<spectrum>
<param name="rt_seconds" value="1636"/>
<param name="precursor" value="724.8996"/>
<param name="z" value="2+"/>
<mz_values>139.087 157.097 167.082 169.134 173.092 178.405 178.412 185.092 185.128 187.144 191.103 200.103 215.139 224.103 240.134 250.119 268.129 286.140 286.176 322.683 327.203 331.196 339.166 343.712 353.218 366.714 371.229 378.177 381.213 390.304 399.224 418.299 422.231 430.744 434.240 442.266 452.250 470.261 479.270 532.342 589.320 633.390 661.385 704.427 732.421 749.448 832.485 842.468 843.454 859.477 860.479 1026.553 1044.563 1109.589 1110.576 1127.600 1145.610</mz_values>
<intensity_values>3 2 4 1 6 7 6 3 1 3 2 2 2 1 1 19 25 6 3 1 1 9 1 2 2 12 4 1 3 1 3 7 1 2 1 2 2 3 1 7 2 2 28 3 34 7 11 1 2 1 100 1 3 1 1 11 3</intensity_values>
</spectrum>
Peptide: (+304.21)-LNEAQPSTIAT
Estimated confidence: firm, 99%
Formula: C56[13C]7H106N14[15N]2O22; Theoretical neutral mass: 1447.7843 Da; Explained intensity: 75%; Bonds covered: 8 of 10; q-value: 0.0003; Protein match: Eukaryotic translation initiation factor 6 (EIF6, P56537); Species: Homo sapiens; Order not fixed by the main ion series: P6-S7, A10-T11
Peaks accounted for:
  860.479 b(5)
  732.421 b(4)
  661.385 b(3)
  268.129 internal PST-H2O
  832.485 a(5)
  1127.600 b(8)-H2O
  532.342 b(2)
  418.299 b(1)
  286.140 internal PST
  173.092 y(2)-H2O
  167.082 internal PS-H2O
  286.176 y(3)-H2O
  187.144 internal TI-CO
  704.427 a(4)
  399.224 internal PSTI
  1145.610 b(8)
  470.261 internal PSTIA
  185.092 internal PS
  1044.563 b(7)
  589.320 y(6)
  200.103 internal AQ
  633.390 a(3)
  191.103 y(2)
  843.454 b(5)-NH3
  215.139 internal TI
  157.097 internal PS-CO
  185.128 internal IA
  842.468 b(5)-H2O
  390.304 a(1)
  1026.553 b(7)-H2O

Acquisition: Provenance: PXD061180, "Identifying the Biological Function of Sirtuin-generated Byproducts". Origin (species): Homo sapiens. The sample: strain: HCT116; material: cell lysate; extract: soluble fraction after 48-58 °C heat gradient; multiplexed treatments: water control, O-acetyl-ADP-ribose, ADP-ribose, nicotinamide, NAD, AMP (1 mM each). The digestion used trypsin. Fragmentation: HCD; instrument: Orbitrap Fusion Lumos.